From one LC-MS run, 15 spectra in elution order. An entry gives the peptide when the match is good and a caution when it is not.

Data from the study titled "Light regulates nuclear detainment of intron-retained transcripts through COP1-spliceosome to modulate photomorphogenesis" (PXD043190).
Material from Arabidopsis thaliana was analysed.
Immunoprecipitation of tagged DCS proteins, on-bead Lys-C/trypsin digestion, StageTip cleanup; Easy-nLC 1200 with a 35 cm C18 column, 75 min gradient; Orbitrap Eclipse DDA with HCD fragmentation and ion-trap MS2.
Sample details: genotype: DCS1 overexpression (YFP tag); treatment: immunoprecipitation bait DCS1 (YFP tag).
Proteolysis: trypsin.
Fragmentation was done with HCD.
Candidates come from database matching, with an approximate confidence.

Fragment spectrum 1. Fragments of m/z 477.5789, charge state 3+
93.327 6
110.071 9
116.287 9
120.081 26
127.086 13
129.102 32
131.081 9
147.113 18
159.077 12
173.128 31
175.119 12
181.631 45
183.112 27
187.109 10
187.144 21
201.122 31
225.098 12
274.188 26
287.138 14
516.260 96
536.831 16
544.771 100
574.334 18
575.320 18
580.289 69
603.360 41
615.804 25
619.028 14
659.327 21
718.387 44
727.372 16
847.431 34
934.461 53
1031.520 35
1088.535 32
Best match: LSAAGPSEDSNVRK
Posterior probability: 99%
Not ruled out: n/a
Chemical formula: C58H99N19O23
Share of listed intensity explained: 73%
Backbone bonds with an ion: 10 of 13
Residues whose order the peaks leave open: S10-R13
Annotation:
y10²⁺: 544.771
y9²⁺: 516.260
y11²⁺: 580.289
y8: 934.461
y6: 718.387
y5: 603.360
y9: 1031.520
y7: 847.431
y10: 1088.535
y1-H2O: 129.102
a2: 173.128
b2: 201.122
b2-H2O: 183.112
y12²⁺: 615.804
y13²⁺: 659.327
y1: 147.113
int(SAAG): 287.138
int(SA): 159.077
int(SA-CO): 131.081

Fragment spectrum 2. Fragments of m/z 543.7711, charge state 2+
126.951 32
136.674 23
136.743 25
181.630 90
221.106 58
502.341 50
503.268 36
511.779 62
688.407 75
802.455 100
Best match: M(ox)HNADITLR
Posterior probability: 90%
Not ruled out: n/a
Chemical formula: C44H75N15O15S
Share of listed intensity explained: 41%
Backbone bonds with an ion: 3 of 8
Species: Arabidopsis thaliana
Residues whose order the peaks leave open: M1-H2, A4-D5, I6-R9
Annotation:
y7: 802.455
y6: 688.407
y4: 502.341

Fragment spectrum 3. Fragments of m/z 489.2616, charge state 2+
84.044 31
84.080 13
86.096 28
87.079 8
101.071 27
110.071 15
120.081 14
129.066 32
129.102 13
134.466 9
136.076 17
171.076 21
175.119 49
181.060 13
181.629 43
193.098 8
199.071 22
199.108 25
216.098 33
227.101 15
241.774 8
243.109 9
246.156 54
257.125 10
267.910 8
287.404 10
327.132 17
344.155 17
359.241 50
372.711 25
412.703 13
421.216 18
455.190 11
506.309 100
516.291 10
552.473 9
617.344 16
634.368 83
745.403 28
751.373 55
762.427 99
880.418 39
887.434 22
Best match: TNQQFLAR
Posterior probability: 99%
Not ruled out: n/a
Chemical formula: C42H68N14O13
Share of listed intensity explained: 61%
Backbone bonds with an ion: 6 of 7
Residues whose order the peaks leave open: T1-N2
Annotation:
y4: 506.309
y6: 762.427
y5: 634.368
y2: 246.156
y3: 359.241
y1: 175.119
b2: 216.098
immonium Q-NH3: 84.044
y6-NH3: 745.403
immonium L/I: 86.096
immonium Q: 101.071
b2-NH3: 199.071
b3-NH3: 327.132
b3: 344.155
y5-NH3: 617.344
immonium F: 120.081
b4-NH3: 455.190
int(QQ): 257.125
int(NQ): 243.109

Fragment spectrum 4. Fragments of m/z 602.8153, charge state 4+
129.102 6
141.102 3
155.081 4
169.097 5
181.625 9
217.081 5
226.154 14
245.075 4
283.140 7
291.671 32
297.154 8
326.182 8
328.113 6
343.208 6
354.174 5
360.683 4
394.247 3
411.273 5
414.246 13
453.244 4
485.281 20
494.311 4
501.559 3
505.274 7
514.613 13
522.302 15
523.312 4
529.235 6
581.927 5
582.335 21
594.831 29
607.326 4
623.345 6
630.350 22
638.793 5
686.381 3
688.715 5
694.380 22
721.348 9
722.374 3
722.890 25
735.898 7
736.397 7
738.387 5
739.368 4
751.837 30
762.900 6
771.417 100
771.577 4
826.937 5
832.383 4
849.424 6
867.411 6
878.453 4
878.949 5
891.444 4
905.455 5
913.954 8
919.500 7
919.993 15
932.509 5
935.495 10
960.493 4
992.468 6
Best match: EDTPKPAQPGQAPRPAGGAPAAPRA
Posterior probability: 99%
Not ruled out: n/a
Chemical formula: C103H166N34O33
Share of listed intensity explained: 71%
Backbone bonds with an ion: 13 of 24
Residues whose order the peaks leave open: E1-D2, T3-K5, P6-A7, P13-R14, P15-A19, P23-A25
Annotation:
y17²⁺: 771.417
y6²⁺: 291.671
y13²⁺: 594.831
y16²⁺: 722.890
y15²⁺: 694.380
y14²⁺: 630.350
y6: 582.335
y5: 485.281
int(PKPAQ): 522.302
int(PK): 226.154
y4: 414.246
y17³⁺: 514.613
y11: 935.495
b7-H2O: 721.348
b19²⁺: 913.954
int(PAQ): 297.154
y3-NH3: 326.182
int(QPG): 283.140
y20²⁺: 919.500
y17-NH3²⁺: 762.900
y3: 343.208
b3-H2O: 328.113
b8: 867.411
b19-NH3²⁺: 905.455
y18-NH3²⁺: 826.937
int(PA): 169.097
a2: 217.081
int(AQPG): 354.174
int(PGQAPR): 607.326
b2: 245.075
int(PG): 155.081
b7: 739.368
int(PKPA): 394.247
int(PA-CO): 141.102

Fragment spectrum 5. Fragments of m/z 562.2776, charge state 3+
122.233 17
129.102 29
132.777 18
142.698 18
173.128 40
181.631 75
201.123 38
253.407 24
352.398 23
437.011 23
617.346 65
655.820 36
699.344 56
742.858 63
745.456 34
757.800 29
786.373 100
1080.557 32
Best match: LSSSTEGYDKPTLMR
Posterior probability: 90%
Not ruled out: n/a
Chemical formula: C71H117N19O26S
Share of listed intensity explained: 60%
Backbone bonds with an ion: 6 of 14
Residues whose order the peaks leave open: T5-E6, G7-K10, P11-R15
Annotation:
y14²⁺: 786.373
y5: 617.346
y13²⁺: 742.858
y12²⁺: 699.344
a2: 173.128
b2: 201.123
y11²⁺: 655.820
y9: 1080.557

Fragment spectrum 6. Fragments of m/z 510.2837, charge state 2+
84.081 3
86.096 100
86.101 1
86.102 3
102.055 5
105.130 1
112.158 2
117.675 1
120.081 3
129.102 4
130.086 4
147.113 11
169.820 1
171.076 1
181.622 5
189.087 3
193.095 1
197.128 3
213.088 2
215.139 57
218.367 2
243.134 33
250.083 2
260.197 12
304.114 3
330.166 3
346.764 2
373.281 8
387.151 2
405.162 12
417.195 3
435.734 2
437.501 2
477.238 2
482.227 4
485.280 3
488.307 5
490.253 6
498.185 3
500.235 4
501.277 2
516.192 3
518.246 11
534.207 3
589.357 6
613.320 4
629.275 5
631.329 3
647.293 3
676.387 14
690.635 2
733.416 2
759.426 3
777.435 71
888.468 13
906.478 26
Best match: IETSTDILK
Posterior probability: 99%
Not ruled out: n/a
Chemical formula: C44H78N10O17
Share of listed intensity explained: 83%
Backbone bonds with an ion: 8 of 8
Residues whose order the peaks leave open: none
Annotation:
immonium L/I: 86.096
y7: 777.435
a2: 215.139
b2: 243.134
y8: 906.478
y6: 676.387
y8-H2O: 888.468
y2: 260.197
int(TSTD): 405.162
y1: 147.113
y3: 373.281
y5: 589.357
immonium E: 102.055
b6-H2O: 629.275
y4: 488.307
y1-NH3: 130.086
y1-H2O: 129.102
int(TS): 189.087
immonium K-NH3: 84.081
int(STD): 304.114
y7-H2O: 759.426
b6: 647.293
int(STDI): 417.195
int(TDI): 330.166
prec-H2O²⁺: 501.277
int(TS-H2O): 171.076

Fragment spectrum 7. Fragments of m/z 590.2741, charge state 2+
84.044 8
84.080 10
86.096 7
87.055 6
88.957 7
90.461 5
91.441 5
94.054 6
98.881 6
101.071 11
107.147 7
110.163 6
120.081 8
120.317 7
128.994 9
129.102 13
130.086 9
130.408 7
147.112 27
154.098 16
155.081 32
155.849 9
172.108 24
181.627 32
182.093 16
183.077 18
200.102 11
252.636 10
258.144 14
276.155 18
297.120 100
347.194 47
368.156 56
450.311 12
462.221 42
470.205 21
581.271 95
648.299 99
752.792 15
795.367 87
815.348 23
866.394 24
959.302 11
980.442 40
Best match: QANAFWDAEK
Posterior probability: 99%
Not ruled out: n/a
Chemical formula: C53H74N14O17
Share of listed intensity explained: 78%
Backbone bonds with an ion: 8 of 9
Residues whose order the peaks leave open: Q1-A2
Annotation:
b3-NH3: 297.120
y5: 648.299
prec-H2O²⁺: 581.271
y6: 795.367
b4-NH3: 368.156
y3: 347.194
y4: 462.221
y8: 980.442
y1: 147.112
y7: 866.394
a2: 172.108
b7-H2O: 815.348
y2: 276.155
b2-NH3: 183.077
b2-H2O: 182.093
y2-H2O: 258.144
y1-H2O: 129.102
b2: 200.102
a1: 101.071
immonium K-NH3: 84.080
y1-NH3: 130.086
immonium E-H2O: 84.044
immonium F: 120.081
immonium N: 87.055

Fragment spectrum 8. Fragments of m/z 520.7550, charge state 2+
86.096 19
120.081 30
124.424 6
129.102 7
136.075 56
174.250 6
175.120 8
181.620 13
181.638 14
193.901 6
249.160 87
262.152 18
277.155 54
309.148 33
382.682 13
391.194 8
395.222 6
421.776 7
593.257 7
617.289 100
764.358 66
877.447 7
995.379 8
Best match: YLFPEESR
Posterior probability: 99%
Not ruled out: n/a
Chemical formula: C48H69N11O15
Share of listed intensity explained: 86%
Backbone bonds with an ion: 6 of 7
Residues whose order the peaks leave open: P4-E5
Annotation:
y5: 617.289
a2: 249.160
y6: 764.358
immonium Y: 136.075
b2: 277.155
y5²⁺: 309.148
immonium F: 120.081
immonium L/I: 86.096
y2: 262.152
y6²⁺: 382.682
y3: 391.194
y1: 175.120
y7: 877.447

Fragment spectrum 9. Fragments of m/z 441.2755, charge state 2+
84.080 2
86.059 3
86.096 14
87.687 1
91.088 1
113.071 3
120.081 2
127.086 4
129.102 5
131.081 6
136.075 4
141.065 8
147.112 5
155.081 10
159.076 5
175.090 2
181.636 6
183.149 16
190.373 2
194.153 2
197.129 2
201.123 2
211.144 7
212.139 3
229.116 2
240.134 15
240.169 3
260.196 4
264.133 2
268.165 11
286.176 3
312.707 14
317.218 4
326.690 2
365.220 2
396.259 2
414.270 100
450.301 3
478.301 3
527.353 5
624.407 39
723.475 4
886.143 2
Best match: GTVPIPGIK
Posterior probability: 99%
Not ruled out: n/a
Chemical formula: C41H72N10O11
Share of listed intensity explained: 87%
Backbone bonds with an ion: 7 of 8
Residues whose order the peaks leave open: G1-T2
Annotation:
y4: 414.270
y6: 624.407
int(PI-CO): 183.149
b3-H2O: 240.134
immonium L/I: 86.096
y6²⁺: 312.707
int(IPG): 268.165
int(PG): 155.081
b2-H2O: 141.065
int(PI): 211.144
a2: 131.081
b2: 159.076
y1-H2O: 129.102
y5: 527.353
y1: 147.112
int(PG-CO): 127.086
y7: 723.475
y3: 317.218
y2: 260.196
int(PIPGI): 478.301
int(PIPG): 365.220
y4-H2O: 396.259
int(TV): 201.123
immonium K-NH3: 84.080
int(VP): 197.129

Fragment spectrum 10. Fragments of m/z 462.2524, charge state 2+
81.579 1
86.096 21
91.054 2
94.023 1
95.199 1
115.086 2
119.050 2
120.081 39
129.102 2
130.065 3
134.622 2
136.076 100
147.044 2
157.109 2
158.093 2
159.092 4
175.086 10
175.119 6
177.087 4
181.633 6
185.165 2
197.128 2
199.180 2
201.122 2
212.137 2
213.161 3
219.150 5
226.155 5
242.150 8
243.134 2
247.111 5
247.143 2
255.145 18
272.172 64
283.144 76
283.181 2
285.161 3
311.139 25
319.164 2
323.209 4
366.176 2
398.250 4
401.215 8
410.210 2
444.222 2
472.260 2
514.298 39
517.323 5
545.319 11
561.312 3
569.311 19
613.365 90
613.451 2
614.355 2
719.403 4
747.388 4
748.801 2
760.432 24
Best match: YFVLEPR
Posterior probability: 99%
Not ruled out: n/a
Chemical formula: C45H66N10O11
Share of listed intensity explained: 79%
Backbone bonds with an ion: 6 of 6
Residues whose order the peaks leave open: none
Annotation:
immonium Y: 136.076
y5: 613.365
a2: 283.144
y2: 272.172
y4: 514.298
immonium F: 120.081
b2: 311.139
y6: 760.432
immonium L/I: 86.096
y2-NH3: 255.145
y3: 401.215
y1: 175.119
int(FV-CO): 219.150
int(VL): 213.161
b3: 410.210
int(FV): 247.143
int(VL-CO): 185.165
y1-NH3: 158.093
int(LE): 243.134
y1-H2O: 157.109

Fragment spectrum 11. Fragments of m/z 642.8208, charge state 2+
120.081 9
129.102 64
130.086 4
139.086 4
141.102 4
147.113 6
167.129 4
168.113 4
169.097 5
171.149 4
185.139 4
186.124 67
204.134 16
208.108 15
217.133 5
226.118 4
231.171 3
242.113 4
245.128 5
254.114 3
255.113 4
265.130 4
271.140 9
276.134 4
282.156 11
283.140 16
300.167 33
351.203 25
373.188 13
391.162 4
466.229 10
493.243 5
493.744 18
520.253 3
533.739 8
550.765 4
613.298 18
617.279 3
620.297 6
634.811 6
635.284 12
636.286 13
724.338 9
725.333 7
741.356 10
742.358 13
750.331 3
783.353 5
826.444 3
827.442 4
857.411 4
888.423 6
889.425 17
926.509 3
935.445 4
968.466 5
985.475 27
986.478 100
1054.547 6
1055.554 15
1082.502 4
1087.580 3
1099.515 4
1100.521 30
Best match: GKNPFQFDFGK
Posterior probability: 99%
Not ruled out: n/a
Chemical formula: C61H85N15O16
Share of listed intensity explained: 50%
Backbone bonds with an ion: 9 of 10
Species: Arabidopsis thaliana
Residues whose order the peaks leave open: G1-K2
Annotation:
b2: 186.124
y1-H2O: 129.102
b3: 300.167
y8: 985.475
y3: 351.203
y5: 613.298
y2: 204.134
b3-NH3: 283.140
int(PFQ): 373.188
int(PFQFD): 635.284
b3-H2O: 282.156
y4: 466.229
y6: 741.356
immonium F: 120.081
y1: 147.113
y7: 888.423
b2-NH3: 169.097
y8²⁺: 493.243
y1-NH3: 130.086
y9: 1099.515
b2-H2O: 168.113
int(QFD): 391.162
y9-NH3: 1082.502
int(PFQF): 520.253

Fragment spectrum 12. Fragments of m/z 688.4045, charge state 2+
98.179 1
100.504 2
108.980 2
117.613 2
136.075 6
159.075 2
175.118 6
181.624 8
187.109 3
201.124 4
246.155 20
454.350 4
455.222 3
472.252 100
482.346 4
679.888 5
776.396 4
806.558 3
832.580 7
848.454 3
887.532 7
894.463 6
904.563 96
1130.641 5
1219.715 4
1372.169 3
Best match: RILVPLPDPEAR
Posterior probability: 90%
Not ruled out: n/a
Chemical formula: C62H106N18O17
Share of listed intensity explained: 84%
Backbone bonds with an ion: 5 of 11
Species: Arabidopsis thaliana
Residues whose order the peaks leave open: I2-V4, P5-D8, P9-E10
Annotation:
y4: 472.252
b8: 904.563
y2: 246.155
b8-NH3: 887.532
y1: 175.118
y8: 894.463
b10: 1130.641
prec-NH3²⁺: 679.888
y11: 1219.715
b4: 482.346
a4: 454.350
y4-NH3: 455.222

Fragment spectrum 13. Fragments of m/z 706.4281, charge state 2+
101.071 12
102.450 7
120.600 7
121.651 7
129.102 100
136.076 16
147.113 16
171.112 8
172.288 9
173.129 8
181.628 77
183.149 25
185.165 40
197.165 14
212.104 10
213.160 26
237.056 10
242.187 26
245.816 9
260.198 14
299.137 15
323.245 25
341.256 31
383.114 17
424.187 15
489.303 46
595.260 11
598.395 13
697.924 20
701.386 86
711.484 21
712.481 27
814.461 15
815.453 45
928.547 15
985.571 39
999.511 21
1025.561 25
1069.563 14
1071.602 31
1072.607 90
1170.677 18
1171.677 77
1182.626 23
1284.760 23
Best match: KLVSGLIPDAGTLK
Posterior probability: 99%
Not ruled out: n/a
Chemical formula: C64H114N16O19
Share of listed intensity explained: 38%
Backbone bonds with an ion: 7 of 13
Residues whose order the peaks leave open: K1-L2, S4-L6, P8-D9, A10-T12
Annotation:
y1-H2O: 129.102
y7: 701.386
y5: 489.303
y11: 1071.602
b3: 341.256
b2: 242.187
b3-H2O: 323.245
b7: 711.484
prec-NH3²⁺: 697.924
y12: 1170.677
y1: 147.113
y8: 814.461
y2: 260.198
b6: 598.395

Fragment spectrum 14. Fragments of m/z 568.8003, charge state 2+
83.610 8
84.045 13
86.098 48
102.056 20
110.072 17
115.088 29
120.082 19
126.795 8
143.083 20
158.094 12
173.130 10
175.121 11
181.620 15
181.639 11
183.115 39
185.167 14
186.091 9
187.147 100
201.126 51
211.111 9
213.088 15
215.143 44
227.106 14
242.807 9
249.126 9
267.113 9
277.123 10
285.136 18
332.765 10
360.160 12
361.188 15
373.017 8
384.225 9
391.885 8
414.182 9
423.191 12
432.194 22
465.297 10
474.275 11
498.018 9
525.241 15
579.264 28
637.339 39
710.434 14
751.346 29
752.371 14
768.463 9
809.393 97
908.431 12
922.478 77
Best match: TLIGDYLGER
Posterior probability: 99%
Not ruled out: n/a
Chemical formula: C50H81N13O17
Share of listed intensity explained: 47%
Backbone bonds with an ion: 7 of 9
Residues whose order the peaks leave open: T1-L2, G8-E9
Annotation:
a2: 187.147
y7: 809.393
y8: 922.478
immonium L/I: 86.098
b2: 215.143
y5: 637.339
immonium E: 102.056
y3: 361.188
y6: 752.371
immonium E-H2O: 84.045
y1-NH3: 158.094
y4: 474.275
y1: 175.121

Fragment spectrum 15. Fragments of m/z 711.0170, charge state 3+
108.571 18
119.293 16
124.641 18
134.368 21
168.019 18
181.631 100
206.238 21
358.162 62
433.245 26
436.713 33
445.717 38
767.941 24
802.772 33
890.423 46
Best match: LDELPGLDSLTSPGTSDGQTK
Posterior probability: 60%
Not ruled out: other [40%]
Annotation:
b3: 358.162
y9: 890.423
y9²⁺: 445.717
y9-H2O²⁺: 436.713
y4: 433.245